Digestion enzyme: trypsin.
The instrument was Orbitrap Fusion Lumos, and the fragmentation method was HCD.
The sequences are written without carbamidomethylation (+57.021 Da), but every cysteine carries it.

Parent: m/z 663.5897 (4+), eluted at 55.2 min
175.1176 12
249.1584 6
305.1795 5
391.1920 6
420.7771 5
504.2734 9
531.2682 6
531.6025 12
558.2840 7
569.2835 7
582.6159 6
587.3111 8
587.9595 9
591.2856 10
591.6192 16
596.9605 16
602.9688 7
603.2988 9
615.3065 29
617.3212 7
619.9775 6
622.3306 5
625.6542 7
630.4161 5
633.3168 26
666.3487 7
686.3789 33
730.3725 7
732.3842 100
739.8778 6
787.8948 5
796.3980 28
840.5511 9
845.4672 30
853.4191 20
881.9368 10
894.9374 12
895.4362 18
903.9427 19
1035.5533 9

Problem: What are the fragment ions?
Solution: [(175.1176, "y(1) +R"), (391.1920, "y(3) +TD"), (504.2734, "y(4) +I"), (633.3168, "y(5) +T[+27.9949]"), (732.3842, "y(6) +V"), (845.4672, "y(7) +I"), (558.2840, "b(5)"), (615.3065, "b(6) +G"), (1035.5533, "b(10)"), (622.3306, "b(12)++ +HA"), (796.3980, "b(15)++ +SFN"), (531.2682, "b(15)+++"), (853.4191, "b(16)++ +N"), (569.2835, "b(16)+++"), (903.9427, "b(17)++ +T"), (602.9688, "b(17)+++"), (730.3725, "b(14)-H2O++"), (894.9374, "b(17)-H2O++"), (895.4362, "b(17)-NH3++"), (587.3111, "a(6)"), (531.6025, "b(15)+++ M+1"), (603.2988, "b(17)+++ M+1")]

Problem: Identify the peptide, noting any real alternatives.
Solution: KQVSDGVAHIHASFNNTIVT[+27.9949]ITDR
Est. probability: 0.90

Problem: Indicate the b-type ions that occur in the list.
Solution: b5, b6, b10, b12, b15, b16 and b17.

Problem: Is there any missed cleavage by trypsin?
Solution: 1, located after K1.

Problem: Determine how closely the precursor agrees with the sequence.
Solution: Against the calculated m/z of 663.5939, the error is -6.3 ppm.